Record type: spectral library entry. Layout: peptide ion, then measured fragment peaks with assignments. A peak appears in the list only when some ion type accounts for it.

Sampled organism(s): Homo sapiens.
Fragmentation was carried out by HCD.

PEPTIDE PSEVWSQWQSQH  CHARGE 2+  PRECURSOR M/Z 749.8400
110.072:20.63[imm. H] 156.077:53.17[y(1)] 157.098:19.54[a(2)] 159.092:12.89[imm. W] 167.082:25.22[b(2)-H2O] 185.093:37.28[b(2)]
216.099:8.03[int SQ] 217.083:9.95[int SE] 267.109:12.18[y(2)-NH3] 296.125:58.30[b(3)-H2O] 314.135:100.00[b(3)] 316.151:16.54[int SEV]
371.169:50.10[y(3)] 385.209:36.60[a(4)] 395.193:4.74[b(4)-H2O] 402.178:12.68[int WSQ] 413.205:74.22[b(4)] 482.201:16.80[y(4)-NH3]
499.229:15.98[y(4)] 571.293:18.99[a(5)] 599.285:22.77[b(5)] 685.307:45.26[y(5)] 813.364:17.05[y(6)] 883.374:11.12[y(7)-NH3]
900.398:74.85[y(7)] 1068.467:4.59[y(8)-H2O] 1069.455:15.20[y(8)-NH3] 1086.480:85.99[y(8)] 1185.551:16.58[y(9)] 1314.594:10.85[y(10)]
1401.626:7.26[y(11)] 1402.628:11.90[y(11)+i]
Estimated confidence: very strong

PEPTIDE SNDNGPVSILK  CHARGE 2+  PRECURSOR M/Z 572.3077
129.104:51.61[y(1)-H2O] 130.088:46.48[y(1)-NH3] 147.114:72.85[y(1)] 173.130:26.78[int SI-CO] 185.058:37.48[b(2)-NH3] 199.183:29.81[int IL-CO]
201.126:33.81[int SI] 202.085:84.38[b(2)] 227.177:31.67[int IL] 260.200:68.75[y(2)] 300.085:39.21[b(3)-NH3] 317.113:33.59[b(3)]
373.286:22.69[y(3)] 460.319:100.00[y(4)] 656.443:70.90[y(6)] 713.464:93.51[y(7)] 827.508:51.86[y(8)] 925.511:24.78[y(9)-NH3]
942.536:54.54[y(9)]
Estimated confidence: very strong

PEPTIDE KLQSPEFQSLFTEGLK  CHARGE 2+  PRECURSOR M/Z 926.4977
129.102:42.45[y(1)-H2O] 147.113:13.35[y(1)] 216.098:13.08[int QS] 242.150:13.24[int LQ] 242.187:10.59[b(2)] 317.219:39.41[y(3)]
329.182:12.75[int LQS] 352.235:20.23[b(3)-H2O] 370.245:30.50[b(3)] 439.265:25.64[b(4)-H2O] 446.261:14.91[y(4)] 457.277:38.18[b(4)]
547.309:28.46[y(5)] 694.379:23.51[y(6)] 698.361:20.57[y(12)²⁺] 796.896:22.35[b(14)²⁺] 807.464:11.85[y(7)] 894.491:33.20[y(8)]
917.491:27.36[precursor-H2O²⁺] 917.989:42.34[precursor-NH3²⁺] 1022.552:12.70[y(9)] 1169.623:23.93[y(10)] 1305.689:14.27[b(11)] 1395.717:100.00[y(12)]
1482.746:60.19[y(13)] 1610.814:15.80[y(14)] 1723.894:13.46[y(15)]
Estimated confidence: very strong

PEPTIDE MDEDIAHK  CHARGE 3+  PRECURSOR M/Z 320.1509
110.073:65.66[imm. H] 129.103:31.02[y(1)-H2O] 130.087:25.41[y(1)-NH3] 147.114:34.04[y(1)] 219.082:14.25[a(2)] 234.652:20.18[y(4)²⁺]
247.077:23.72[b(2)] 266.163:40.09[y(2)-H2O] 284.174:60.06[y(2)] 322.191:12.71[int IAH] 337.201:17.17[y(3)-H2O] 347.683:55.93[y(6)-H2O²⁺]
355.212:91.08[y(3)] 360.106:47.80[int DED] 414.201:26.82[y(7)²⁺] 437.220:19.55[int DIAH] 468.298:30.75[y(4)] 491.147:16.34[b(4)]
583.325:100.00[y(5)]
Estimated confidence: very strong

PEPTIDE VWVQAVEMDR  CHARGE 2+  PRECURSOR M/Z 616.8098
159.092:7.28[imm. W] 175.119:14.05[y(1)] 228.134:6.23[int VQ] 258.160:44.24[a(2)] 273.120:3.34[y(2)-NH3] 286.155:74.22[b(2)]
299.170:5.85[int VQA] 385.222:4.72[b(3)] 414.212:4.35[int WVQ] 415.695:4.14[y(7)-H2O²⁺] 421.185:4.79[y(3)] 550.234:5.25[y(4)]
649.300:27.91[y(5)] 720.331:46.46[y(6)] 830.383:6.86[y(7)-H2O] 831.363:16.31[y(7)-NH3] 848.392:61.62[y(7)] 947.461:100.00[y(8)]
Estimated confidence: very strong